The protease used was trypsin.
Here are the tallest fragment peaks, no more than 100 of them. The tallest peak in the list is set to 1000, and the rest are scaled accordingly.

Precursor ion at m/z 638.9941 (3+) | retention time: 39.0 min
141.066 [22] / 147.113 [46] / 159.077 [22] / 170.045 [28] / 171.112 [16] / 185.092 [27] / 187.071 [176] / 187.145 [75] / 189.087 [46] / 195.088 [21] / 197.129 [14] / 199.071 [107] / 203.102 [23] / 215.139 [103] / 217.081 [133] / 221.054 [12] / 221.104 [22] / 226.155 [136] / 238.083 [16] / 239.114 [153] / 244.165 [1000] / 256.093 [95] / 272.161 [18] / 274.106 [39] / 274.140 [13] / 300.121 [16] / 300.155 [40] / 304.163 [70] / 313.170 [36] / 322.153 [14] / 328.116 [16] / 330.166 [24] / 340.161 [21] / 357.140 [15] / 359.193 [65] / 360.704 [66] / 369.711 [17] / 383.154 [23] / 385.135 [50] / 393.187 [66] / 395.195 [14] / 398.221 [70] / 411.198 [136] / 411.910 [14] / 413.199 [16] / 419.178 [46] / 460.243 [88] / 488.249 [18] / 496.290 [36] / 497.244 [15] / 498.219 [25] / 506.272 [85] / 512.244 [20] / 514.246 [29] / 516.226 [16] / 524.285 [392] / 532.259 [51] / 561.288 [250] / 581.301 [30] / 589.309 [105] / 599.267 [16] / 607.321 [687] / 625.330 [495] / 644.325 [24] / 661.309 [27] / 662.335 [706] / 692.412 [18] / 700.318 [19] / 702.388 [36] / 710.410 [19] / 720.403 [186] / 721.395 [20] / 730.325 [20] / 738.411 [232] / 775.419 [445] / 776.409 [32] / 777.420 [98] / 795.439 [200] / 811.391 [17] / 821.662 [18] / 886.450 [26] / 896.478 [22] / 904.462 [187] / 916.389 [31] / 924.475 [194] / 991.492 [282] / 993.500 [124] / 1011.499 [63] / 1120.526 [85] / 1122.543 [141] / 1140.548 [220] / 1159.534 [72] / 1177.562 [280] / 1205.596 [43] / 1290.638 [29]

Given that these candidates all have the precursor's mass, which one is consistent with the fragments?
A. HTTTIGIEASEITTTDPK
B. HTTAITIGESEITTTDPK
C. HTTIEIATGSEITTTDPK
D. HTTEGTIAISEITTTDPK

It's B: HTTAITIGESEITTTDPK.

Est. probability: 0.99
Peak identities: {"244.165": "y2", "662.335": "y6", "607.321": "b6-18", "625.330": "b6", "775.419": "y7", "524.285": "b5", "991.492": "y9", "1177.562": "y11", "561.288": "y5", "738.411": "b7", "1140.548": "b11", "795.439": "b8", "924.475": "b9", "904.462": "y8", "720.403": "b7-18", "187.071": "int GE", "239.114": "b2", "1122.543": "b11-18", "226.155": "y2-18", "411.198": "b4", "217.081": "int ES", "993.500": "b10-18", "199.071": "int ES-18", "215.139": "int IT", "777.420": "b8-18", "256.093": "int GES-18", "460.243": "y4", "1120.526": "y10", "506.272": "b5-18", "187.145": "int IT-28", "304.163": "b6-18(2+)", "398.221": "b8(2+)", "360.704": "b7-18(2+)", "393.187": "b4-18", "359.193": "y3", "147.113": "y1", "419.178": "int TTTD", "189.087": "int ES-28", "300.155": "int IGE", "274.106": "int GES", "313.170": "b6(2+)", "496.290": "a5", "1290.638": "y12", "185.092": "int TT-18", "886.450": "y8-18", "644.325": "y6-18", "330.166": "int SEI", "203.102": "int TT", "159.077": "int GE-28", "896.478": "a9", "221.104": "b2-18", "340.161": "b3", "272.161": "int TIG", "369.711": "b7(2+)", "171.112": "int IG", "322.153": "b3-18", "197.129": "int IT-18", "274.140": "int TTA"}